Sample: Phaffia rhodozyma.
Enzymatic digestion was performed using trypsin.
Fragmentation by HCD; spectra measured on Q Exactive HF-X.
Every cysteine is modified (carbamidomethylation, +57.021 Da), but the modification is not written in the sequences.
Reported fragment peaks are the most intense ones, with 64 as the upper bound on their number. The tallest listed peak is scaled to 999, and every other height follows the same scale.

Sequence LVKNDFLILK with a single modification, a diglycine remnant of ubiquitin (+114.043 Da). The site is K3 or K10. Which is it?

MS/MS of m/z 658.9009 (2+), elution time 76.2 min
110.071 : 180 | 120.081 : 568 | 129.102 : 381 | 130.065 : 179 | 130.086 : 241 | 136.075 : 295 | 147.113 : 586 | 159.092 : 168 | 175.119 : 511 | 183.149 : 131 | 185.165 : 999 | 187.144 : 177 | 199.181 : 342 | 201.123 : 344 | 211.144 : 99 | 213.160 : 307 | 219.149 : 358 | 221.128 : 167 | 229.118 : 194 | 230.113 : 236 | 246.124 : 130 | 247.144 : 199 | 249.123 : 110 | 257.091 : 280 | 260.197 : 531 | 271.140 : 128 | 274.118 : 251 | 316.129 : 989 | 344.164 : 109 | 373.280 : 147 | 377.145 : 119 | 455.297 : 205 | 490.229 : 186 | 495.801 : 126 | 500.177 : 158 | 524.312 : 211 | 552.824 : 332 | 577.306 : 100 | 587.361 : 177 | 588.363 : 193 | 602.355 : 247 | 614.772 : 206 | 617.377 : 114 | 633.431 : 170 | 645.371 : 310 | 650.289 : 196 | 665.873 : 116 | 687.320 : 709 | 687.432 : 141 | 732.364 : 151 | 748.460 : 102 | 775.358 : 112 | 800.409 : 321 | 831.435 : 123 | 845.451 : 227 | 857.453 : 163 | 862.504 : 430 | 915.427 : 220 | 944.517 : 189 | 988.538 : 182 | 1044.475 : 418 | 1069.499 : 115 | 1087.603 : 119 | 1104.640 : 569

Putting the modification on K3 matches y1 at 147.113, y2 at 260.197 and b7 at 944.517; putting it on K10 does not. The modified residue is K3: LVK[GG]NDFLILK.

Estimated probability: 0.99
Peak assignments: imm F (120.081) | y1-H2O (129.102) | y1-NH3 (130.086) | y1 (147.113) | a2 (185.165) | b2 (213.160) | y2 (260.197) | y3 (373.280) | NDF internal (377.145) | b3 (455.297) | NDFL internal (490.229) | y8^2 (552.824) | y9^2 (602.355) | y5 (633.431) | y6 (748.460) | b6 (831.435) | y7 (862.504) | b7 (944.517) | y8 (1104.640)